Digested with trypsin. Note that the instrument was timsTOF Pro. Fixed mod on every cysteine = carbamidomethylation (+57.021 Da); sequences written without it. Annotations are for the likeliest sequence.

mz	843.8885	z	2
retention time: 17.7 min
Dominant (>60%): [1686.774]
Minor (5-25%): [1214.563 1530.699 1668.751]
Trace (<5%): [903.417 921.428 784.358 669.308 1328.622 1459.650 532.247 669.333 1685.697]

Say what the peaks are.
- y6, 532.247
- y7, 669.308
- y9, 903.417
- y12, 1214.563
- y13, 1328.622
- y14, 1459.650
- y15, 1530.699
- b7, 669.333
- b8, 784.358
- b9, 921.428
- precursor, 1686.774

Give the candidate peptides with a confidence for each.
GVAMNPVDHPHGGGEGR
Chance of being right: 0.99
Not ruled out: none in contention